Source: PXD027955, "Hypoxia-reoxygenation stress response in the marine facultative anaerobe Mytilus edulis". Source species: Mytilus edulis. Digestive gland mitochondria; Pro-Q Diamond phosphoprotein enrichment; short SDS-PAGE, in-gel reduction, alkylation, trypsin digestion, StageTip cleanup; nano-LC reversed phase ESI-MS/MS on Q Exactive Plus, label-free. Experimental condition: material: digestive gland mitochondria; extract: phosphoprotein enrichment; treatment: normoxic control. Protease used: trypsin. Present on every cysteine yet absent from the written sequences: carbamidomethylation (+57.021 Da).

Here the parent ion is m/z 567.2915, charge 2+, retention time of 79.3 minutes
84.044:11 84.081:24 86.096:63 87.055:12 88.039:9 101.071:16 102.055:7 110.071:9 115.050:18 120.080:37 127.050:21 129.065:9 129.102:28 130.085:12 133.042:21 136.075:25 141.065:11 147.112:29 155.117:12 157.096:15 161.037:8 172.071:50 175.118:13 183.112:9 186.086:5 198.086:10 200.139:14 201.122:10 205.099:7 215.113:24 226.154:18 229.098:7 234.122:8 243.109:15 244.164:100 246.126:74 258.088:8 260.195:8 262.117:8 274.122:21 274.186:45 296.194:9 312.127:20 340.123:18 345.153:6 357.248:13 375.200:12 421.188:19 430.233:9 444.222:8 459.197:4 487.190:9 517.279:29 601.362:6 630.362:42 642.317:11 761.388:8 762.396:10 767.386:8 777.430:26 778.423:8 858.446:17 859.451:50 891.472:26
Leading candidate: GGGANFLCLPK
Estimated probability: 99%
Lower-ranked matches: none found
Calculated mass: 1132.5699 Da; Backbone bonds with an ion: 9 of 10; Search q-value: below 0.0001; Measured neutral mass: 1132.568 Da; Order not shown by the fragments: none
Assigned peaks:
244.16 y2
246.13 internal-LC-CO
86.10 imm. L/I
172.07 b3
630.36 y5
120.08 imm. F
147.11 y1
517.28 y4
129.10 y1-H2O
777.43 y6
891.47 y7
84.08 imm. K-NH3
215.11 a4
274.12 internal-LC
133.04 imm. C(cam)
421.19 internal-FLC
226.15 y2-H2O
340.12 b5-NH3
115.05 b2
101.07 internal-GA-CO
243.11 b4
357.25 y3
130.09 y1-NH3
375.20 internal-NFL
87.06 a2
487.19 b6-NH3
129.07 internal-GA
262.12 internal-NF
234.12 internal-NF-CO
186.09 internal-AN